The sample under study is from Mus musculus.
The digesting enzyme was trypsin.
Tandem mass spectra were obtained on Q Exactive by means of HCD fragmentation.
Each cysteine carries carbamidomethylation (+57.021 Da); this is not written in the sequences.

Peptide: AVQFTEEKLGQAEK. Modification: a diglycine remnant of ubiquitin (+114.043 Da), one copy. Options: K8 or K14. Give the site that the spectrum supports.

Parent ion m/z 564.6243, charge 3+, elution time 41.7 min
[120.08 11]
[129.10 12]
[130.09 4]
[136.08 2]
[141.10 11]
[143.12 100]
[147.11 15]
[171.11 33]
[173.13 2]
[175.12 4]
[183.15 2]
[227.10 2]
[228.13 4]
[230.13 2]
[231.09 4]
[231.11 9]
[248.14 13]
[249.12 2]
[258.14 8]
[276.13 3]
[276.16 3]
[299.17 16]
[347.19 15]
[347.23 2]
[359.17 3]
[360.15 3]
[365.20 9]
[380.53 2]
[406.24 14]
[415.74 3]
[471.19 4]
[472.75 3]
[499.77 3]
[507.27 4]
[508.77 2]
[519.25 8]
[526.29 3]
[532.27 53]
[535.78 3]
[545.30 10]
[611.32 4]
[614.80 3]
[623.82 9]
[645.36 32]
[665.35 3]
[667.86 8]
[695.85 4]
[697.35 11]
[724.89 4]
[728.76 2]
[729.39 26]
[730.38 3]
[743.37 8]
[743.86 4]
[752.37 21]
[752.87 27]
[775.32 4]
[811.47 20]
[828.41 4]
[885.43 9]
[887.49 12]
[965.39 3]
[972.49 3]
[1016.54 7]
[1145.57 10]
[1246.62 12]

The modification must be on K8, not on K14, to fit y3 at 347.19, y5 at 532.27 and y6 at 645.36. The modification is placed on K8, which gives AVQFTEEK[+114.0429]LGQAEK.

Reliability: 99%
Fragment annotation:
immonium F 120.08
y1-H2O 129.10
y1-NH3 130.09
a2 143.12
y1 147.11
b2 171.11
internal VQ 228.13
internal FT-H2O 231.11
internal QF-CO 248.14
internal FT 249.12
y2-H2O 258.14
internal QF 276.13
y2 276.16
b3 299.17
y3 347.19
y8-H2O++ 499.77
y8++ 508.77
y5 532.27
y10++ 623.82
y6 645.36
y11++ 697.35
y12-H2O++ 752.37
y12-NH3++ 752.87
y7 887.49
y8 1016.54
y9 1145.57
y10 1246.62